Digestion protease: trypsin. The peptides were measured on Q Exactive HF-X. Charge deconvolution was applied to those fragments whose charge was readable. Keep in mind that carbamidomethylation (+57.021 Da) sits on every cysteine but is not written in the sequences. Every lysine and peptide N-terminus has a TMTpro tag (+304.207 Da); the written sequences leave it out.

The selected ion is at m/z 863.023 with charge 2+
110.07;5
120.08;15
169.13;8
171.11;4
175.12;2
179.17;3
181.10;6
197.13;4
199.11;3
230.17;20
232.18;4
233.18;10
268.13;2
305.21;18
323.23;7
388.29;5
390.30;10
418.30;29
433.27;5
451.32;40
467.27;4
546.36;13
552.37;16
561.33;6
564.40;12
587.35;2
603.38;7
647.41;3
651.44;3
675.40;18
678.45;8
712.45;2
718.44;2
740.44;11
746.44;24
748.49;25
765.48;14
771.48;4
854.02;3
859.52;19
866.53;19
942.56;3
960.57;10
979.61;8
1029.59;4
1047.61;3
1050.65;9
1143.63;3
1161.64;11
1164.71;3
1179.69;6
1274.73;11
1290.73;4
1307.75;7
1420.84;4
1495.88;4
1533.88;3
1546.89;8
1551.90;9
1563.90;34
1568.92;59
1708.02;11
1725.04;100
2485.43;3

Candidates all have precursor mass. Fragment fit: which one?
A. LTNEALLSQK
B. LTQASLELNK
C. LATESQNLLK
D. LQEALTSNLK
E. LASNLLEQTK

Candidate D, LQEALTSNLK.

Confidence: high, 99%
Peak annotations: [(451.32, "y_1 +K"), (564.40, "y_2 +L"), (678.45, "y_3 +N"), (765.48, "y_4 +S"), (866.53, "y_5 +T"), (979.61, "y_6 +L"), (1050.65, "y_7 +A"), (1179.69, "y_8 +E"), (1307.75, "y_9 +Q"), (418.30, "b_1 +L"), (546.36, "b_2 +Q"), (675.40, "b_3 +E"), (746.44, "b_4 +A"), (859.52, "b_5 +L"), (960.57, "b_6 +T"), (1047.61, "b_7 +S"), (1161.64, "b_8 +N"), (1274.73, "b_9 +L"), (1290.73, "y_9-NH3"), (942.56, "b_6-H2O"), (1029.59, "b_7-H2O"), (1143.63, "b_8-H2O"), (390.30, "a_1"), (647.41, "a_3"), (718.44, "a_4"), (854.02, "prec-H2O 2+"), (1725.04, "prec"), (305.21, "cleaved tag")]